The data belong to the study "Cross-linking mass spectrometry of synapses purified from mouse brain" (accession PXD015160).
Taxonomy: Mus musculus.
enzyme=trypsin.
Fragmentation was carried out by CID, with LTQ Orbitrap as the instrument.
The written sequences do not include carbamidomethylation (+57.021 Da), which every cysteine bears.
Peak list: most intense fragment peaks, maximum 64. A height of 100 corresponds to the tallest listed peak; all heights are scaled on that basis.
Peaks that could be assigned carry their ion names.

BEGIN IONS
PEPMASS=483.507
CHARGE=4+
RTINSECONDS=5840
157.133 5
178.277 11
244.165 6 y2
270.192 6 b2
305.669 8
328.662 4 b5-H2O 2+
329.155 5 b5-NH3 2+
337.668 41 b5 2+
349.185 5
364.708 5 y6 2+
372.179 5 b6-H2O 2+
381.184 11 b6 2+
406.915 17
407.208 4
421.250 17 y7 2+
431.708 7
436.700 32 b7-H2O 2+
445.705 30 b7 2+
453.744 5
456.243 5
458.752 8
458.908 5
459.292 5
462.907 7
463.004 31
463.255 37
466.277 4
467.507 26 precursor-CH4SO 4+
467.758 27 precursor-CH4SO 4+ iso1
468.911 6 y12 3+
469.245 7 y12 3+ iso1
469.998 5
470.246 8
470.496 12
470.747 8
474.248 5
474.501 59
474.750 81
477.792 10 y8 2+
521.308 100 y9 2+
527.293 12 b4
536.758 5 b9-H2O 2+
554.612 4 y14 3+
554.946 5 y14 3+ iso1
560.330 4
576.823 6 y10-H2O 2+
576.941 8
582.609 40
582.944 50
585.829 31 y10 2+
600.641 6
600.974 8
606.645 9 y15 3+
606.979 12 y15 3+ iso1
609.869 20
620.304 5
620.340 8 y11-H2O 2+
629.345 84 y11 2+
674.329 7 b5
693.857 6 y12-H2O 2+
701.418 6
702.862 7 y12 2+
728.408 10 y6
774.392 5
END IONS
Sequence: IREQM[+15.9949]SESILSFHIPK
Estimated probability: 0.99
Not ruled out: none close
Molecular formula: C85H139N23O26S; Theoretical neutral mass: 1929.9982 Da; Cleavages seen: 10 of 15; Source protein: Type II inositol 3,4-bisphosphate 4-phosphatase (Inpp4b, Q6P1Y8); Protein positions: 234-249; Taxon: Mus musculus; Precursor neutral mass: 1929.999 Da; Order not fixed by the main ion series: E3-Q4, S11-I14, P15-K16